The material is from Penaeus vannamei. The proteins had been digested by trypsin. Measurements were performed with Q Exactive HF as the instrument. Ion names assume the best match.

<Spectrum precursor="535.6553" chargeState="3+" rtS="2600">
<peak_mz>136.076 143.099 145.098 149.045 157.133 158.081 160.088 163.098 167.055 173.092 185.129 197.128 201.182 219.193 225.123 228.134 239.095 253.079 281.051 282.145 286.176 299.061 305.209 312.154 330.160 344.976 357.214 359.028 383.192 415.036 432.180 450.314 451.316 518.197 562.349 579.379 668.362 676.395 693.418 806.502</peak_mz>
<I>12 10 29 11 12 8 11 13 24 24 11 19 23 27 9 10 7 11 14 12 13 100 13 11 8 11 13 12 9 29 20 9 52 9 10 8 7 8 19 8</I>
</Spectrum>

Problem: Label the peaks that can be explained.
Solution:
| m/z | ion |
|---|---|
| 451.316 | y1 |
| 579.379 | y2 |
| 693.418 | y3 |
| 806.502 | y4 |
| 173.092 | b2 |
| 286.176 | b3 |
| 357.214 | b4 |
| 562.349 | y2-NH3 |
| 676.395 | y3-NH3 |
| 668.362 | b7-H2O |
| 145.098 | a2 |

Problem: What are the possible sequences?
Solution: TAIAIDTIINQK(itraq8)
Match confidence: 0.99

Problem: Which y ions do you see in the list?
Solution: y1, y2, y3 and y4.

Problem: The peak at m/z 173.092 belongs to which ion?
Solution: That peak, m/z 173.092, is b2: the first 2 residues (TA), charge 1+.

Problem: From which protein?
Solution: ATP synthase subunit alpha (D3W7E4), residues 216 to 227 (shared; other genes: 1).